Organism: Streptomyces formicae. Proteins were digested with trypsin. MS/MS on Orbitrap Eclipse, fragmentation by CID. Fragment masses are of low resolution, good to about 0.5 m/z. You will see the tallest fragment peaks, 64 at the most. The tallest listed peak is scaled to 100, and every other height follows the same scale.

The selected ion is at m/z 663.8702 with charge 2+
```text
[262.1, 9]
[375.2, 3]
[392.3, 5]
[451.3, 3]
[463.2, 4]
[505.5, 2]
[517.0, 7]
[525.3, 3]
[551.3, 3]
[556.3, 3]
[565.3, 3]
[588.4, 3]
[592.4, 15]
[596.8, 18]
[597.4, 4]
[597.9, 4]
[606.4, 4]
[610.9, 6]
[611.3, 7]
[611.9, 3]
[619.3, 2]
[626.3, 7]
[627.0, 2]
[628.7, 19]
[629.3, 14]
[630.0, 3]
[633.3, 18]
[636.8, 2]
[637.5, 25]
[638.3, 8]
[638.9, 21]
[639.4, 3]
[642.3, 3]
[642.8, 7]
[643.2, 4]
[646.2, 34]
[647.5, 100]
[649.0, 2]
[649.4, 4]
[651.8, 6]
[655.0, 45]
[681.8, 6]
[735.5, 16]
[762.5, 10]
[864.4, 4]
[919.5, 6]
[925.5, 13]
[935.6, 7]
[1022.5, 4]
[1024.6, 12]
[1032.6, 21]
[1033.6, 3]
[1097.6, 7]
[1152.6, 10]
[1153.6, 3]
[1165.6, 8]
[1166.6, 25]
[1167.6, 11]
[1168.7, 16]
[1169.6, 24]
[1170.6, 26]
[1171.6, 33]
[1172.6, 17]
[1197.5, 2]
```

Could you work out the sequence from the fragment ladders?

Precursor m/z 663.8702 at 2+ works out to 1325.726 Da neutral mass.

With water plus a proton (19.018) as the starting point, the y ladder from the C-terminus reads:
y? 565.3: +546.3 = a gap consistent with K(+304.21) + N
y? 735.5: +170.2 = a gap consistent with A + V, or G + L/I
y? 864.4: +128.9 = E
y? 935.6: +71.2 = A
Interval from the last y ion to the full peptide (MH+): 391.1 = S with the terminal +304.21

The b ions, taken from the N-terminus, build up from a proton (1.007):
b1 392.3: +391.3 = S with the terminal +304.21
b2 463.2: +70.9 = A
b3 592.4: +129.2 = E
b4 649.4: +57.0 = G
b5 762.5: +113.1 = L/I
b6 925.5: +163.0 = Y
b7 1024.6: +99.1 = V
b8 1152.6: +128.0 = Q
Mass difference, last b ion to MH+ minus H2O: 156.1 = R

Sequence matched: [TMTpro]-SAEGLYVQR (theoretical mass 1325.726 Da). Note that the steps do not separate L from I.

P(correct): 99%
Annotated peaks:
* 565.3 = y4
* 735.5 = y6
* 864.4 = y7
* 935.6 = y8
* 392.3 = b1
* 463.2 = b2
* 592.4 = b3
* 649.4 = b4
* 762.5 = b5
* 925.5 = b6
* 1024.6 = b7
* 1152.6 = b8
* 655.0 = prec-H2O++
* 1153.6 = b8 isotope